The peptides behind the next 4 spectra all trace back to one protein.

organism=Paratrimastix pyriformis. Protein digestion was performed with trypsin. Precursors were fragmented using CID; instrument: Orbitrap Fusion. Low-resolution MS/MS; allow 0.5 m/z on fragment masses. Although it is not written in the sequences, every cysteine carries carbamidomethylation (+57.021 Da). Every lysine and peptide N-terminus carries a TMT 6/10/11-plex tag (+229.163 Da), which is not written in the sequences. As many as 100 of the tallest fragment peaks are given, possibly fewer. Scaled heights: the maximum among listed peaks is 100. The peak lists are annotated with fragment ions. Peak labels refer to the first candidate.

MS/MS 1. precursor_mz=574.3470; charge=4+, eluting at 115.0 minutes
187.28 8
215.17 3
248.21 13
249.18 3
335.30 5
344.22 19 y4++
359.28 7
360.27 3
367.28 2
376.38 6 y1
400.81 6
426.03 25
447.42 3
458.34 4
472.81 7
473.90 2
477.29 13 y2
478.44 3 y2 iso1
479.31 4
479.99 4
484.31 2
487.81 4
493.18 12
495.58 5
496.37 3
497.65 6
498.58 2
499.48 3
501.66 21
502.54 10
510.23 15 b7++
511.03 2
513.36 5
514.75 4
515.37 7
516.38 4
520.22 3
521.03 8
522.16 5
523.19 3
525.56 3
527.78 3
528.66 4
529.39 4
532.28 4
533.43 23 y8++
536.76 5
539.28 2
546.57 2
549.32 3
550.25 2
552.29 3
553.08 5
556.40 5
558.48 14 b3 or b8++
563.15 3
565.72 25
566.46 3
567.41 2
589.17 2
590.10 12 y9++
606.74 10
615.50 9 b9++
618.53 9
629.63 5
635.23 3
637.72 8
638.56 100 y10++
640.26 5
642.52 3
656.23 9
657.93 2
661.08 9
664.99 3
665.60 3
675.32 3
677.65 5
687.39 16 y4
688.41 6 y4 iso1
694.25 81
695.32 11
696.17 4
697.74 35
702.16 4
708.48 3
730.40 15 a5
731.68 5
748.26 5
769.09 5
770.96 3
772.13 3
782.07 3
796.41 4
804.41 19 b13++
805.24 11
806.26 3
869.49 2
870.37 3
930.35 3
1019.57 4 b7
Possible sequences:
  TLNLSFNPLAGHLPLTK - 99%

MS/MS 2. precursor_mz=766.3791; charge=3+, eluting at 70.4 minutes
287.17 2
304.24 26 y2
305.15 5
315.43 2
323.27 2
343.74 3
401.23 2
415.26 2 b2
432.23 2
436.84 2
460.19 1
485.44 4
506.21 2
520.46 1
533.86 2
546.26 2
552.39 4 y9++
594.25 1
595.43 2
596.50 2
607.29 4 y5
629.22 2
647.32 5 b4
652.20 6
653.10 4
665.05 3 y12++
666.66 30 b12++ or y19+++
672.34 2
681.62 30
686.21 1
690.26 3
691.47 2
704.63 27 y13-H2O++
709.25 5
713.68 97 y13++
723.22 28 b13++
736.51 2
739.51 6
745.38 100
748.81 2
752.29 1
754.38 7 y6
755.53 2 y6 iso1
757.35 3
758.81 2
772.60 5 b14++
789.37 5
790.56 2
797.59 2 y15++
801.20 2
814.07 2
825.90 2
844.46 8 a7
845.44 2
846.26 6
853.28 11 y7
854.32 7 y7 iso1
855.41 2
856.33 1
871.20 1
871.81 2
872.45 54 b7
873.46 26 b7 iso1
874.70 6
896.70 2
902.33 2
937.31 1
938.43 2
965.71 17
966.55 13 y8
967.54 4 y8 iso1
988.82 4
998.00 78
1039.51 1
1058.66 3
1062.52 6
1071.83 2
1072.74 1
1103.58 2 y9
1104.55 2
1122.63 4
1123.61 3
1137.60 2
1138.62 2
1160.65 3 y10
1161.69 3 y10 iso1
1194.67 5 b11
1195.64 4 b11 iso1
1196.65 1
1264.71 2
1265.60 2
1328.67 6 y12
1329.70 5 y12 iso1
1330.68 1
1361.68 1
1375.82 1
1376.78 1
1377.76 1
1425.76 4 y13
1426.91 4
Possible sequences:
  ANMTGPAPPAGHLVM(ox)TSDER - 99%

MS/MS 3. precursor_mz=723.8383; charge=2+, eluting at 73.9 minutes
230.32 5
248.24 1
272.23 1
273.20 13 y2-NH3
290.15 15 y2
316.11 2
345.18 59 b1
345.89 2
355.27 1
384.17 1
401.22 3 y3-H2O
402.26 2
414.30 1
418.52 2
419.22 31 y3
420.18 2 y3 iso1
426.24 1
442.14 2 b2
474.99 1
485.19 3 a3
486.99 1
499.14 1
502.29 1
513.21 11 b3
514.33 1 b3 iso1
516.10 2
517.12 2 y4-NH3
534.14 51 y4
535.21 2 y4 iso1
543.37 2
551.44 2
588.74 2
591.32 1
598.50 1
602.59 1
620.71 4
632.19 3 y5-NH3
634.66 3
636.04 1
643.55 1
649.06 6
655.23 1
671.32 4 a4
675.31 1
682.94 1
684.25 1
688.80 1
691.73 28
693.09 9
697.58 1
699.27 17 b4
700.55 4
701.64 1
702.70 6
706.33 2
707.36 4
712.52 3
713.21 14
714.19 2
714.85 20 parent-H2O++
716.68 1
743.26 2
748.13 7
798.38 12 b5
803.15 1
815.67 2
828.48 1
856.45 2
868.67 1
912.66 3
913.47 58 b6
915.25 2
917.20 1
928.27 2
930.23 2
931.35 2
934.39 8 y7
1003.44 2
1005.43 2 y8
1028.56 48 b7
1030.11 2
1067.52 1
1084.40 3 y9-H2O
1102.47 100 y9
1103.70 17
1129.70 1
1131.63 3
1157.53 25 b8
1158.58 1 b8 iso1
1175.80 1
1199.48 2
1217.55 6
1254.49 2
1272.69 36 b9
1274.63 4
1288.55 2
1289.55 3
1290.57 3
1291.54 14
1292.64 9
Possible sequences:
  DPAWVDDEDR - 99%

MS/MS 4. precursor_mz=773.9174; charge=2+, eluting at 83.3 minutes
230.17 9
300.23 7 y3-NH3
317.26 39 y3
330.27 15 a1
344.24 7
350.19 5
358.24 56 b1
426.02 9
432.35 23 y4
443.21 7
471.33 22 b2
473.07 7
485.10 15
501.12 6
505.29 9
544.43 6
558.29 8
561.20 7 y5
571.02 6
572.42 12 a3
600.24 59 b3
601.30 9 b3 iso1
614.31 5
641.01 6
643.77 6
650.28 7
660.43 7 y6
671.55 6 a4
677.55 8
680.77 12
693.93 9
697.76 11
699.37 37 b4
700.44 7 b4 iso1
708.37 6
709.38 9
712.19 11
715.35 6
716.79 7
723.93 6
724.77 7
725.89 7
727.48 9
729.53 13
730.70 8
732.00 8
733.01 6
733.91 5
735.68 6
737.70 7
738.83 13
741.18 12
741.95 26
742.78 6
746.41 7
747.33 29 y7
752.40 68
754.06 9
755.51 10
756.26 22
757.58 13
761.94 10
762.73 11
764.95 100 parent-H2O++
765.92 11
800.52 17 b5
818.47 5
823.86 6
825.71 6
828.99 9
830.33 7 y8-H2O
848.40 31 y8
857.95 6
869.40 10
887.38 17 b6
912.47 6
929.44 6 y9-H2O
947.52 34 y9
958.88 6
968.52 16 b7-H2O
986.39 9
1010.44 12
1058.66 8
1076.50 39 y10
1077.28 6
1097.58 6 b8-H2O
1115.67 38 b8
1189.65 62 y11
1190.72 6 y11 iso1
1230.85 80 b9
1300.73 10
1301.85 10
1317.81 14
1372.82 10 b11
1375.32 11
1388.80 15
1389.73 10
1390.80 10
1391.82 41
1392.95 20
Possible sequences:
  QLEVTSVEDAAR - 99%

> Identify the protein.
Ubiquitinconjugating enzyme subfamily protein (PAPYR_6789, A0ABQ8UK41).

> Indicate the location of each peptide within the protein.
DPAWVDDEDR (424-433), QLEVTSVEDAAR (531-542), ANMTGPAPPAGHLVMTSDER (661-680), TLNLSFNPLAGHLPLTK (828-844).

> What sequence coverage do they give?
The peptides include 59 of the 1479 residues of the protein (4%).